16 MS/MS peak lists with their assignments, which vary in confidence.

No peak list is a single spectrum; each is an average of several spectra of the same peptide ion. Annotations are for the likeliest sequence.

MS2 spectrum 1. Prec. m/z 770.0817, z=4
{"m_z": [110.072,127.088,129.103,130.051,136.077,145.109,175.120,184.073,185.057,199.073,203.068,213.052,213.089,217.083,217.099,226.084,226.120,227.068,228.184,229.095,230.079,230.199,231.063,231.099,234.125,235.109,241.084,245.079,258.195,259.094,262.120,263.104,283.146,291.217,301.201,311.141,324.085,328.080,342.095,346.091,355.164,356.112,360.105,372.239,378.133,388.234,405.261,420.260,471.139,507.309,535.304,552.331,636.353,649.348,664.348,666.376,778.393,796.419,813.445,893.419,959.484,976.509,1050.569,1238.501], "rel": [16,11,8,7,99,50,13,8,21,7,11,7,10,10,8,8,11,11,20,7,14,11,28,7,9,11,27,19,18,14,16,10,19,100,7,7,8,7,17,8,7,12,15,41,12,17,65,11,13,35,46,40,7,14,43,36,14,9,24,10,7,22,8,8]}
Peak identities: 291.217 = y1; 405.261 = y2; 552.331 = y3; 666.376 = y4; 813.445 = y5; 976.509 = y6; 258.195 = b1; 372.239 = b2; 535.304 = b3; 664.348 = b4; 778.393 = b5; 893.419 = b6; 1238.501 = b9; 388.234 = y2-NH3; 649.348 = y4-NH3; 796.419 = y5-NH3; 959.484 = y6-NH3; 230.199 = a1; 507.309 = a3; 636.353 = a4; 203.068 = int. DD-CO; 217.083 = int. DE-CO; 227.068 = int. DE-H2O; 230.079 = int. ND; 231.063 = int. DD; 231.099 = int. EE-CO; 234.125 = int. FN-CO; 235.109 = int. DF-CO; 241.084 = int. EE-H2O; 245.079 = int. DE; 259.094 = int. EE; 262.120 = int. FN; 263.104 = int. DF; 283.146 = int. YF-CO; 311.141 = int. YF; 342.095 = int. DDE-H2O; 346.091 = int. DDD; 360.105 = int. DDE; 378.133 = int. DDF; 136.077 = immonium Y; 145.109 = tag ion
Interpretation: (+144.10)-INYENDDDDEEEDDFVYFNFNK(+144.10)
Est. probability: 99%
Chemical formula: C130[13C]6H185N29[15N]2O51
Share of listed intensity explained: 81%
Bond coverage: 13 of 21

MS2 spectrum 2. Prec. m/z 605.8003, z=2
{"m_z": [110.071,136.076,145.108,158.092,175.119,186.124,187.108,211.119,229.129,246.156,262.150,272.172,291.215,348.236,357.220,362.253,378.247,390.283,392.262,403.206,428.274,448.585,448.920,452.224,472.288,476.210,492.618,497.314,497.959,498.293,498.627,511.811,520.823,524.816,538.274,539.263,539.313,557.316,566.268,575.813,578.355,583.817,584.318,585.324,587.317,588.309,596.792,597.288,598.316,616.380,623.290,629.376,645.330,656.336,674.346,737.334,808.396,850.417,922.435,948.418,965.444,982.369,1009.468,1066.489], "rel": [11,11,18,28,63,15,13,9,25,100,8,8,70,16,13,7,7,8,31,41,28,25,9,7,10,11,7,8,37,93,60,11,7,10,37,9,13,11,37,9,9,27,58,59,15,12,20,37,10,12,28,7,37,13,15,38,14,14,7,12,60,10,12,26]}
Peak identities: 175.119 = y1; 246.156 = y2; 588.309 = y5; 645.330 = y6; 808.396 = y7; 922.435 = y8; 1009.468 = y9; 403.206 = b3; 566.268 = b4; 623.290 = b5; 737.334 = b6; 850.417 = b7; 965.444 = b8; 158.092 = y1-NH3; 229.129 = y2-NH3; 948.418 = b8-NH3; 538.274 = a4; 596.792 = p-H2O++; 597.288 = p-NH3++; 136.076 = immonium Y; 145.108 = tag ion
Interpretation: (+144.10)-GSNYGNIDAR
Est. probability: 99%
Chemical formula: C47[13C]3H79N16[15N]O18
Share of listed intensity explained: 43%
Bond coverage: 9 of 9

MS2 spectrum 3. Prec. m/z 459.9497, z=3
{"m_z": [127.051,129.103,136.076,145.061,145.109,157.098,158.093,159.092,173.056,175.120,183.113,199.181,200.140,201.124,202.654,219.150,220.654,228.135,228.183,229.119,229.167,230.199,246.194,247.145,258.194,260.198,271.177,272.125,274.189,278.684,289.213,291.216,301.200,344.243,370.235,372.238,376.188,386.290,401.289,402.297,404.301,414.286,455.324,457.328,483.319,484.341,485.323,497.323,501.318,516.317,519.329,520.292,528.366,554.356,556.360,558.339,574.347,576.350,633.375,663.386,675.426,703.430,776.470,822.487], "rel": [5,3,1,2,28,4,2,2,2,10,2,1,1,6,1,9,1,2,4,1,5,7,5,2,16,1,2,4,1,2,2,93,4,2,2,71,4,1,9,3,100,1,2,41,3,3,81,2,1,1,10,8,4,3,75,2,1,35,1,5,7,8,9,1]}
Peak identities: 291.216 = y1; 404.301 = y2; 202.654 = y2++; 519.329 = y3; 576.350 = y4; 822.487 = y6; 258.194 = b1; 372.238 = b2; 485.323 = b3; 556.360 = b4; 703.430 = b5; 274.189 = y1-NH3; 386.290 = y2-H2O; 501.318 = y3-H2O; 558.339 = y4-H2O; 230.199 = a1; 344.243 = a2; 457.328 = a3; 528.366 = a4; 675.426 = a5; 129.103 = int. VG-CO; 145.061 = int. GD-CO; 157.098 = int. VG; 173.056 = int. GD; 200.140 = int. NI-CO; 201.124 = int. DL-CO; 219.150 = int. FV-CO; 228.135 = int. NI; 229.119 = int. DL; 247.145 = int. FV; 272.125 = int. VGD; 145.109 = tag ion
Interpretation: (+144.10)-LNIAFVGDLK(+144.10)
Est. probability: 99%
Chemical formula: C59[13C]6H108N14[15N]2O16
Share of listed intensity explained: 85%
Bond coverage: 9 of 9

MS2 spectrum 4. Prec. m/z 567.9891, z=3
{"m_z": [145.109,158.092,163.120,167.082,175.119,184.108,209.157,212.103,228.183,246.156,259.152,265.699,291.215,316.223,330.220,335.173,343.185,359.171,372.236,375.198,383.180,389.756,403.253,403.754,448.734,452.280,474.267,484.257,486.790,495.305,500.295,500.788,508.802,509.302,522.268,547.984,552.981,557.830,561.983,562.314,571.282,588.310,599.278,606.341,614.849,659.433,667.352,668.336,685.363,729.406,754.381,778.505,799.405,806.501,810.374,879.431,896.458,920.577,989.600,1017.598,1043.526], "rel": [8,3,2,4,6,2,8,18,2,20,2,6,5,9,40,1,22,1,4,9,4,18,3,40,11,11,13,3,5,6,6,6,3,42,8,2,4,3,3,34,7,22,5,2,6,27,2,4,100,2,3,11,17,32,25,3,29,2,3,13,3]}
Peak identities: 175.119 = y1; 246.156 = y2; 375.198 = y3; 474.267 = y4; 588.310 = y5; 685.363 = y6; 343.185 = y6++; 799.405 = y7; 896.458 = y8; 448.734 = y8++; 1043.526 = y9; 522.268 = y9++; 209.157 = b1++; 265.699 = b2++; 659.433 = b3; 330.220 = b3++; 806.501 = b4; 403.754 = b4++; 452.280 = b5++; 1017.598 = b6; 509.302 = b6++; 557.830 = b7++; 614.849 = b8++; 158.092 = y1-NH3; 571.282 = y5-NH3; 667.352 = y6-H2O; 668.336 = y6-NH3; 879.431 = y8-NH3; 500.295 = b6-H2O++; 500.788 = b6-NH3++; 606.341 = b8-NH3++; 778.505 = a4; 989.600 = a6; 561.983 = p-H2O+++; 562.314 = p-NH3+++; 184.108 = int. PN-CO; 212.103 = int. PN; 359.171 = int. FPN; 145.109 = tag ion
Interpretation: (+144.10)-K(+144.10)IEFPNPNVEAR
Est. probability: 99%
Chemical formula: C71[13C]6H124N20[15N]2O21
Share of listed intensity explained: 84%
Bond coverage: 11 of 11

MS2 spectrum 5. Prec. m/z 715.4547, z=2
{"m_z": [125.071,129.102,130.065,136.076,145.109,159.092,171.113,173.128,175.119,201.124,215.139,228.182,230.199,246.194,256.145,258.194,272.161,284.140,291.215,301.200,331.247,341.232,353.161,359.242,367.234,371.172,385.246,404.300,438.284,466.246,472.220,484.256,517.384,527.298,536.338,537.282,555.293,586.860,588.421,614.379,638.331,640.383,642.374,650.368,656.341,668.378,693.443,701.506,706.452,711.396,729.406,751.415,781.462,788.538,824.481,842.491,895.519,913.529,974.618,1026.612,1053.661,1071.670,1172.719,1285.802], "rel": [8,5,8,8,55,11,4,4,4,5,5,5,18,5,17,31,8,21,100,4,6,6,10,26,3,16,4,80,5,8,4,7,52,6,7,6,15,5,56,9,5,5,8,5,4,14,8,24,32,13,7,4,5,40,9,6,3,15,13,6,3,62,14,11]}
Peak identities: 291.215 = y1; 404.300 = y2; 517.384 = y3; 588.421 = y4; 701.506 = y5; 788.538 = y6; 974.618 = y7; 1071.670 = y8; 536.338 = y8++; 1172.719 = y9; 586.860 = y9++; 258.194 = b1; 359.242 = b2; 642.374 = b4; 729.406 = b5; 842.491 = b6; 913.529 = b7; 1026.612 = b8; 1053.661 = y8-H2O; 341.232 = b2-H2O; 438.284 = b3-H2O; 711.396 = b5-H2O; 824.481 = b6-H2O; 895.519 = b7-H2O; 230.199 = a1; 331.247 = a2; 614.379 = a4; 706.452 = p-H2O++; 173.128 = int. SL-CO; 201.124 = int. SL; 256.145 = int. PW-CO; 272.161 = int. SLA; 284.140 = int. PW; 353.161 = int. PWS-H2O; 371.172 = int. PWS; 385.246 = int. SLAL; 472.220 = int. TPWS; 484.256 = int. PWSL; 555.293 = int. PWSLA; 668.378 = int. PWSLAL; 159.092 = immonium W; 145.109 = tag ion
Interpretation: (+144.10)-LTPWSLALLK(+144.10)
Est. probability: 99%
Chemical formula: C64[13C]6H116N14[15N]2O15
Share of listed intensity explained: 87%
Bond coverage: 9 of 9

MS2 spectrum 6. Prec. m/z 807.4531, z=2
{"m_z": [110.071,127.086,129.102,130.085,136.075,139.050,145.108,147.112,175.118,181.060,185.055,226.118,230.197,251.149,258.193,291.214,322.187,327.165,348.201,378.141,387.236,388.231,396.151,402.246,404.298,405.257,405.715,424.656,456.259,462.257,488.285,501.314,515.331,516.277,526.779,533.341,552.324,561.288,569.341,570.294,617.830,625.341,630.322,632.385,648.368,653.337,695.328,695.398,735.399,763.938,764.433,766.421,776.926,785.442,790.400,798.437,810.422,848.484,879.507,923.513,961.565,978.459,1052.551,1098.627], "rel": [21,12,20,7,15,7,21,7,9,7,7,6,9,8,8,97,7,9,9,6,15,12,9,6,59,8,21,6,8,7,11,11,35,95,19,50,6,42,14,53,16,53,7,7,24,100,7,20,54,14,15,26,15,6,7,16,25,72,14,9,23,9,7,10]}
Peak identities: 291.214 = y1; 404.298 = y2; 533.341 = y3; 648.368 = y4; 735.399 = y5; 848.484 = y6; 961.565 = y7; 1098.627 = y8; 258.193 = b1; 387.236 = b2; 516.277 = b3; 653.337 = b4; 766.421 = b5; 879.507 = b6; 515.331 = y3-H2O; 230.197 = a1; 488.285 = a3; 625.341 = a4; 251.149 = int. HI; 378.141 = int. EEH-H2O; 396.151 = int. EEH; 110.071 = immonium H; 145.108 = tag ion
Interpretation: (+144.10)-IEEHILSDELK(+144.10)
Est. probability: 99%
Chemical formula: C66[13C]6H120N16[15N]2O23
Share of listed intensity explained: 61%
Bond coverage: 10 of 10

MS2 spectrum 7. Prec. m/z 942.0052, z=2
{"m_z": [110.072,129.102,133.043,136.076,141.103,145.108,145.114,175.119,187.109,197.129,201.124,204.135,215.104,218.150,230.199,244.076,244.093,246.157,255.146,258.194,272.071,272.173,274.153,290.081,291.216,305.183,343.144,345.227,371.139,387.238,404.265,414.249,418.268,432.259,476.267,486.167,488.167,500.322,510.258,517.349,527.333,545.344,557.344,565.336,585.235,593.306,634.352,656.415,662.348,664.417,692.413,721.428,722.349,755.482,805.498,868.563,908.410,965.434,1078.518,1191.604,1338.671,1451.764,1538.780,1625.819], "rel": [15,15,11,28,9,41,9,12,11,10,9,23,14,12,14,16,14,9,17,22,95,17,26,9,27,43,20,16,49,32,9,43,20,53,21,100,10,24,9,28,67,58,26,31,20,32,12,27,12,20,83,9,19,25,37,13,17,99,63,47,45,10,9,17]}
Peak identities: 175.119 = y1; 272.173 = y2; 593.306 = y5; 722.349 = y6; 908.410 = y8; 965.434 = y9; 1078.518 = y10; 1191.604 = y11; 1338.671 = y12; 1451.764 = y13; 1538.780 = y14; 1625.819 = y15; 258.194 = b1; 345.227 = b2; 432.259 = b3; 545.344 = b4; 692.413 = b5; 805.498 = b6; 255.146 = y2-NH3; 414.249 = b3-H2O; 527.333 = b4-H2O; 230.199 = a1; 404.265 = a3; 517.349 = a4; 664.417 = a5; 201.124 = int. SL; 244.093 = int. GGE; 136.076 = immonium Y; 145.108 = tag ion
Interpretation: (+144.10)-ISSLFLIGGEEGTYPR
Est. probability: 99%
Chemical formula: C83[13C]3H135N20[15N]O26
Share of listed intensity explained: 54%
Bond coverage: 12 of 15

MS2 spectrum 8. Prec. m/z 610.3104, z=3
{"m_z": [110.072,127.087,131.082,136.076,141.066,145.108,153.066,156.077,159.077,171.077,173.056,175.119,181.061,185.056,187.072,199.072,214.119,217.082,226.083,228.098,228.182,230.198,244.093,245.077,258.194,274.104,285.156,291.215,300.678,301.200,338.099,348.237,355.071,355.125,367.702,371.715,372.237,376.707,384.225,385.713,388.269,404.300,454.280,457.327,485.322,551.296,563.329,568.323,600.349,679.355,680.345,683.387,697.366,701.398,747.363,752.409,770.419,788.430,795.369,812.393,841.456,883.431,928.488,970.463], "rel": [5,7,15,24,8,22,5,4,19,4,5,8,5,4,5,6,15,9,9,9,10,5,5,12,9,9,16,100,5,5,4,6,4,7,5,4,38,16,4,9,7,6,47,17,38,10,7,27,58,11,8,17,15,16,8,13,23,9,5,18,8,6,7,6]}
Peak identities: 291.215 = y1; 454.280 = y2; 568.323 = y3; 697.366 = y4; 812.393 = y5; 883.431 = y6; 970.463 = y7; 258.194 = b1; 372.237 = b2; 485.322 = b3; 600.349 = b4; 701.398 = b5; 788.430 = b6; 551.296 = y3-NH3; 679.355 = y4-H2O; 680.345 = y4-NH3; 795.369 = y5-NH3; 683.387 = b5-H2O; 770.419 = b6-H2O; 841.456 = b7-H2O; 928.488 = b8-H2O; 230.198 = a1; 457.327 = a3; 131.082 = int. SA-CO; 141.066 = int. SA-H2O; 159.077 = int. SA; 187.072 = int. AD; 199.072 = int. DT-H2O; 217.082 = int. DT; 226.083 = int. EN-H2O; 244.093 = int. EN; 245.077 = int. DE; 274.104 = int. SAD; 136.076 = immonium Y; 145.108 = tag ion
Interpretation: (+144.10)-LNIDTSASADENYK(+144.10)
Est. probability: 99%
Chemical formula: C72[13C]6H125N19[15N]2O29
Share of listed intensity explained: 76%
Bond coverage: 13 of 13

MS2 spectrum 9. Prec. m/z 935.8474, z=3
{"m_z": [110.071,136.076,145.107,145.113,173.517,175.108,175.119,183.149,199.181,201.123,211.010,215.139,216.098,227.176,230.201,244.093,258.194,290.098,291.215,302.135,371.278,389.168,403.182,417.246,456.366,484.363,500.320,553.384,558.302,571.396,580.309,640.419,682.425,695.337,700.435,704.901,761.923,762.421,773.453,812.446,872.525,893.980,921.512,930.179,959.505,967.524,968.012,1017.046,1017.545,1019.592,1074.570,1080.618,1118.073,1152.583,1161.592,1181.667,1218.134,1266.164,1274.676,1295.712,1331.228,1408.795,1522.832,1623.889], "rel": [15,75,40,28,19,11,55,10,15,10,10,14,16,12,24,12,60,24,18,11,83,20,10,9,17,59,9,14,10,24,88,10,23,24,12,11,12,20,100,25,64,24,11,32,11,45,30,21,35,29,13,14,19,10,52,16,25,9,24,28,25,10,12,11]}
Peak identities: 175.119 = y1; 417.246 = y3; 580.309 = y4; 695.337 = y5; 1080.618 = y7; 1181.667 = y8; 1295.712 = y9; 1408.795 = y10; 704.901 = y10++; 1522.832 = y11; 761.923 = y11++; 1623.889 = y12; 812.446 = y12++; 893.980 = y13++; 1017.046 = y15++; 1118.073 = y17++; 1161.592 = y18++; 1218.134 = y19++; 1274.676 = y20++; 258.194 = b1; 371.278 = b2; 484.363 = b3; 571.396 = b4; 773.453 = b6; 872.525 = b7; 1019.592 = b8; 1152.583 = y18-H2O++; 1266.164 = y20-NH3++; 553.384 = b4-H2O; 640.419 = b5-H2O; 230.201 = a1; 456.366 = a3; 930.179 = p-NH3+++; 199.181 = int. LL-CO; 201.123 = int. LS; 215.139 = int. TL; 216.098 = int. TN; 227.176 = int. LL; 290.098 = int. SSD; 302.135 = int. SDV; 389.168 = int. SSDV; 403.182 = int. LSSD; 136.076 = immonium Y; 145.107 = tag ion; 762.421 = y11++ M+1; 1017.545 = y15++ M+1
Interpretation: (+144.10)-LLLSSDVFYTNLNTLK(+144.10)DYLER
Est. probability: 99%
Chemical formula: C123[13C]6H205N29[15N]2O38
Share of listed intensity explained: 81%
Bond coverage: 17 of 20

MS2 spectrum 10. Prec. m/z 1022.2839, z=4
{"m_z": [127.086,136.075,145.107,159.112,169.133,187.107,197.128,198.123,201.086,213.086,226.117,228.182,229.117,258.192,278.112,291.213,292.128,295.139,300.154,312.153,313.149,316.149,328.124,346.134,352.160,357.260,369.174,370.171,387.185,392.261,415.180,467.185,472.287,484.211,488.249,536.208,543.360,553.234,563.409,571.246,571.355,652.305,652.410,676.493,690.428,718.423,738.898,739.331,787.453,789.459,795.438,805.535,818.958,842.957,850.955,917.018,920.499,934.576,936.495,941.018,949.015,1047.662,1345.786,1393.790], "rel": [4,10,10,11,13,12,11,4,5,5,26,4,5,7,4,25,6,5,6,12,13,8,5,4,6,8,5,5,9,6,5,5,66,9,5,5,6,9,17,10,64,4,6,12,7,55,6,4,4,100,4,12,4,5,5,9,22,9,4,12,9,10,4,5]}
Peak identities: 291.213 = y1; 563.409 = y2; 676.493 = y3; 805.535 = y4; 934.576 = y5; 1047.662 = y6; 850.955 = y11++; 949.015 = y13++; 258.192 = b1; 357.260 = b2; 472.287 = b3; 571.355 = b4; 718.423 = b5; 789.459 = b6; 920.499 = b7; 1345.786 = y9-CH4SO; 818.958 = y11-CH4SO++; 917.018 = y13-CH4SO++; 543.360 = a4; 690.428 = a5; 159.112 = int. SV-CO; 169.133 = int. PV-CO; 187.107 = int. SV; 197.128 = int. PV; 198.123 = int. PQ-CO; 201.086 = int. EA; 213.086 = int. DP; 226.117 = int. PQ; 229.117 = int. VE; 292.128 = int. YQ; 295.139 = int. PQS-H2O; 300.154 = int. VEA; 312.153 = int. VDP; 313.149 = int. PQS; 316.149 = int. SVE; 346.134 = int. SGNS; 370.171 = int. PQSG; 387.185 = int. SVEA; 415.180 = int. EAVD; 484.211 = int. PQSGN; 488.249 = int. PVYQ; 571.246 = int. PQSGNS; 136.075 = immonium Y; 145.107 = tag ion
Interpretation: (+144.10)-IVDVFAMPQSGNSVSVEAVDPVYQTNM(+15.99)LEELK(+144.10)K(+144.10)
Est. probability: 60%
Alternatives: (+144.10)-IVDVFAM(+15.99)PQSGNSVSVEAVDPVYQTNMLEELK(+144.10)K(+144.10) (30%)
These differ only in where the modification sits.

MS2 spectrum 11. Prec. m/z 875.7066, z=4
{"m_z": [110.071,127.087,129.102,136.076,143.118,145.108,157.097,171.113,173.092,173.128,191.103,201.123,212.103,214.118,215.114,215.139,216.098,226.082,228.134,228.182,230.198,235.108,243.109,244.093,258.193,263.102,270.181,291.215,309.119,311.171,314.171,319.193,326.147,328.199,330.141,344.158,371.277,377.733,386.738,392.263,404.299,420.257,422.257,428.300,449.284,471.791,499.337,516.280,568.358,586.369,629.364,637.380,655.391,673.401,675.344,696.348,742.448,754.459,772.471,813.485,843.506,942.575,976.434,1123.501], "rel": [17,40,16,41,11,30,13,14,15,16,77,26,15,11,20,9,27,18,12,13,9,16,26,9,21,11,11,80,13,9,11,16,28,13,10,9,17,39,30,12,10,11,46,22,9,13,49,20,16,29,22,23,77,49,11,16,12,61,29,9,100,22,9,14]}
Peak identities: 191.103 = y2; 258.193 = b1; 371.277 = b2; 428.300 = b3; 499.337 = b4; 586.369 = b5; 673.401 = b6; 772.471 = b7; 843.506 = b8; 942.575 = b9; 173.092 = y2-H2O; 568.358 = b5-H2O; 655.391 = b6-H2O; 754.459 = b7-H2O; 230.198 = a1; 216.098 = int. GAS; 270.181 = int. VAV; 314.171 = int. VVD; 326.147 = int. NQT-H2O; 330.141 = int. SQN; 344.158 = int. NQT; 145.108 = tag ion
Interpretation: (+144.10)-IIGASSVAVVDFGEDSAEK(+144.10)DFLLSQNQTVTA
Est. probability: 90%
Chemical formula: C148[13C]6H247N37[15N]2O53
Share of listed intensity explained: 48%
Bond coverage: 10 of 30
From protein: Small ribosomal subunit protein eS12 (RPS12, O97249)

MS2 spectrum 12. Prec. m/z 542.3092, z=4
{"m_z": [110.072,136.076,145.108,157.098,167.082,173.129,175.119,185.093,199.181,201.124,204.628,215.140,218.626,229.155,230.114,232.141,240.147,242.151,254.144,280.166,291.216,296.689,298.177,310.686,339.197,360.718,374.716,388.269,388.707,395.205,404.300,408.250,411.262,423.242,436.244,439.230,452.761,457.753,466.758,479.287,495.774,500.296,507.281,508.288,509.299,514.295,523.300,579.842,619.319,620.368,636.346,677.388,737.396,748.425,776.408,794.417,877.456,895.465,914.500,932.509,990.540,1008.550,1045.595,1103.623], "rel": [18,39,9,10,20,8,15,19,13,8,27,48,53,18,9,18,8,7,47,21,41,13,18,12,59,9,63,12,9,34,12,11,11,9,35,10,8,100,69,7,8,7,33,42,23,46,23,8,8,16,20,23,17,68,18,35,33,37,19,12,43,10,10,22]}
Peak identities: 175.119 = y1; 232.141 = y2; 395.205 = y3; 508.288 = y4; 636.346 = y5; 737.396 = y6; 794.417 = y7; 895.465 = y8; 1008.550 = y9; 436.244 = b3; 218.626 = b3++; 507.281 = b4; 254.144 = b4++; 620.368 = b5; 310.686 = b5++; 677.388 = b6; 339.197 = b6++; 748.425 = b7; 374.716 = b7++; 423.242 = b8++; 932.509 = b9; 466.758 = b9++; 1045.595 = b10; 523.300 = b10++; 579.842 = b11++; 619.319 = y5-NH3; 776.408 = y7-H2O; 388.707 = y7-H2O++; 877.456 = y8-H2O; 439.230 = y8-H2O++; 990.540 = y9-H2O; 495.774 = y9-H2O++; 1103.623 = y10-H2O; 914.500 = b9-H2O; 457.753 = b9-H2O++; 514.295 = b10-H2O++; 408.250 = a3; 479.287 = a4; 157.098 = int. PS-CO; 167.082 = int. PS-H2O; 173.129 = int. SL-CO; 185.093 = int. PS; 201.124 = int. SL; 215.140 = int. LT; 230.114 = int. TQ; 242.151 = int. QL; 280.166 = int. PSL-H2O; 298.177 = int. PSL; 411.262 = int. PSLL; 110.072 = immonium H; 136.076 = immonium Y; 145.108 = tag ion; 509.299 = y4 M+1
Interpretation: (+144.10)-GPHALGAPSLLLTGTQLYGR
Est. probability: 99%
Chemical formula: C95[13C]3H160N27[15N]O27
Share of listed intensity explained: 89%
Bond coverage: 17 of 19

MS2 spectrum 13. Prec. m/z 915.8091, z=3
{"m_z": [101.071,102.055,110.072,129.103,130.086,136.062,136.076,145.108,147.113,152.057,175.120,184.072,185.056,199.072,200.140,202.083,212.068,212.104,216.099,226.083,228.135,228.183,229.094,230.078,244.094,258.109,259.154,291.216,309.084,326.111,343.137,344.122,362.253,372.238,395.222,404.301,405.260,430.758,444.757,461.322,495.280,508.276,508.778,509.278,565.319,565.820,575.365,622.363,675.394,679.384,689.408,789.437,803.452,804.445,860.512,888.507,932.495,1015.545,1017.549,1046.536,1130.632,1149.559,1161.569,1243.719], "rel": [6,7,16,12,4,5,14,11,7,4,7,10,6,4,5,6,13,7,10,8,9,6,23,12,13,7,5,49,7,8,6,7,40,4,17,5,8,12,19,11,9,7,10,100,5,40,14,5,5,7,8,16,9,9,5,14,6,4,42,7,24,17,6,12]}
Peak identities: 291.216 = y1; 362.253 = y2; 461.322 = y3; 575.365 = y4; 689.408 = y5; 803.452 = y6; 932.495 = y7; 1046.536 = y8; 675.394 = b3; 789.437 = b4; 395.222 = b4++; 888.507 = b5; 444.757 = b5++; 1017.549 = b6; 509.278 = b6++; 1130.632 = b7; 565.820 = b7++; 1243.719 = b8; 622.363 = b8++; 679.384 = b9++; 860.512 = a5; 200.140 = int. IN-CO; 216.099 = int. EN-CO; 226.083 = int. EN-H2O; 228.135 = int. IN; 229.094 = int. NN; 244.094 = int. EN; 343.137 = int. NNN; 102.055 = immonium E; 145.108 = tag ion; 804.445 = y6 M+1
Interpretation: (+144.10)-K(+144.10)EENVEIINNNNNENNNVAK(+144.10)
Est. probability: 99%
Chemical formula: C105[13C]9H189N34[15N]3O41
Share of listed intensity explained: 68%
Bond coverage: 15 of 19

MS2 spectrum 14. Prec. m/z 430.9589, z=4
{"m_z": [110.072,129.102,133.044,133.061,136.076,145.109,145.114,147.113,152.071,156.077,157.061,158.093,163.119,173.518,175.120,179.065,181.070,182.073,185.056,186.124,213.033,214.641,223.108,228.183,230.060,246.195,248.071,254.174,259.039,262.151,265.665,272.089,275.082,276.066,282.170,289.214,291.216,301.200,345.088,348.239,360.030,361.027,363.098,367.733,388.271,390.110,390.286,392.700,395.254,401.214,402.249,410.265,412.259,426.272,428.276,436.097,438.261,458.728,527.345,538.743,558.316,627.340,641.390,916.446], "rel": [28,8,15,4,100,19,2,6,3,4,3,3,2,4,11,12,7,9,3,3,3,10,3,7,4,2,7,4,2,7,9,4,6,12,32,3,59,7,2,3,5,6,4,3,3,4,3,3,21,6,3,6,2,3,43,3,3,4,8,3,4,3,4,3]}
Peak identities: 291.216 = y1; 428.276 = y2; 214.641 = y2++; 527.345 = y3; 641.390 = y4; 401.214 = y5++; 916.446 = y6; 458.728 = y6++; 538.743 = y7++; 282.170 = b1; 395.254 = b2; 558.316 = b3; 410.265 = y2-H2O; 392.700 = y5-NH3++; 627.340 = b4-H2O; 254.174 = a1; 230.060 = int. SC(+57.02)-H2O; 248.071 = int. SC(+57.02); 275.082 = int. C(+57.02)N; 276.066 = int. C(+57.02)D; 345.088 = int. SC(+57.02)D-H2O; 363.098 = int. SC(+57.02)D; 390.110 = int. DC(+57.02)N; 436.097 = int. C(+57.02)DC(+57.02); 110.072 = immonium H; 133.044 = immonium C(cam); 136.076 = immonium Y; 145.109 = tag ion
Interpretation: (+144.10)-HIYSC(+57.02)DC(+57.02)NVHK(+144.10)
Est. probability: 99%
Chemical formula: C67[13C]6H113N21[15N]2O21S2
Share of listed intensity explained: 72%
Bond coverage: 10 of 10

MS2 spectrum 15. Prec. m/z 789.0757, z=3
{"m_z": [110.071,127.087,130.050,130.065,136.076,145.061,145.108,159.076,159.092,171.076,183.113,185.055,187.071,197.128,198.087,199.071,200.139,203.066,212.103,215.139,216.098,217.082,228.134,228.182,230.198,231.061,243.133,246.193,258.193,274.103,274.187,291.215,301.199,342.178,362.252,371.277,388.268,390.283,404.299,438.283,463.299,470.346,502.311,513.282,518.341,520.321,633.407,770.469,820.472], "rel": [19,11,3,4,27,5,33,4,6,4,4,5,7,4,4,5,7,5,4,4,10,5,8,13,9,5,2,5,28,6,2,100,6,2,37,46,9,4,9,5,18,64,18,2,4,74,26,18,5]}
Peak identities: 291.215 = y1; 362.252 = y2; 463.299 = y3; 520.321 = y4; 633.407 = y5; 258.193 = b1; 371.277 = b2; 470.346 = b3; 274.187 = y1-NH3; 502.311 = y4-H2O; 230.198 = a1; 145.061 = int. SG; 159.076 = int. GT; 185.055 = int. DS-H2O; 187.071 = int. GE; 198.087 = int. NT-H2O; 199.071 = int. TD-H2O; 200.139 = int. NI-CO; 203.066 = int. DS; 215.139 = int. EI-CO; 216.098 = int. NT; 217.082 = int. TD; 228.134 = int. NI; 231.061 = int. DD; 243.133 = int. EI; 274.103 = int. SGE; 342.178 = int. NIN; 159.092 = immonium W; 145.108 = tag ion
Interpretation: (+144.10)-LIVW(+15.99)NINTDDDSGEIGTAK(+144.10)
Est. probability: 90%
Chemical formula: C97[13C]6H165N25[15N]2O36
Share of listed intensity explained: 77%
Bond coverage: 8 of 18

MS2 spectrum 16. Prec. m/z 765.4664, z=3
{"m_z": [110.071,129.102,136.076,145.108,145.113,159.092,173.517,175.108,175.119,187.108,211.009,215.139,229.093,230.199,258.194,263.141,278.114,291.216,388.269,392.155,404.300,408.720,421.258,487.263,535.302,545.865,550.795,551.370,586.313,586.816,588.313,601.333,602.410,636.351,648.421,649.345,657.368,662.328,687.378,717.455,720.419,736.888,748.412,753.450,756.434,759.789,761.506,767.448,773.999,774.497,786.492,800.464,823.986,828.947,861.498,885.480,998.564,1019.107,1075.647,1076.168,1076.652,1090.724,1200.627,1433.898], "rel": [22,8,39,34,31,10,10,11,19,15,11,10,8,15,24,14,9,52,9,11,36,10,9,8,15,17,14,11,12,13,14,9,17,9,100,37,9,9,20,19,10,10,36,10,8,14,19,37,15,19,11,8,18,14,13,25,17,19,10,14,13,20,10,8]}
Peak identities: 291.216 = y1; 404.300 = y2; 551.370 = y3; 648.421 = y4; 761.506 = y5; 1090.724 = y7; 545.865 = y7++; 602.410 = y8++; 1433.898 = y10; 717.455 = y10++; 773.999 = y11++; 1019.107 = y15++; 258.194 = b1; 421.258 = b2; 535.302 = b3; 649.345 = b4; 748.412 = b5; 861.498 = b6; 767.448 = b11++; 823.986 = b12++; 230.199 = a1; 720.419 = a5; 759.789 = p-NH3+++; 215.139 = int. IT; 229.093 = int. NN; 278.114 = int. YN; 392.155 = int. YNN; 136.076 = immonium Y; 145.108 = tag ion; 774.497 = y11++ M+1
Interpretation: (+144.10)-IYNNVITEIGK(+144.10)LPFLK(+144.10)
Est. probability: 99%
Chemical formula: C101[13C]9H180N23[15N]3O26
Share of listed intensity explained: 61%
Bond coverage: 13 of 15

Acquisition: The sample analysed here came from Plasmodium falciparum. Peptide fragmentation: HCD.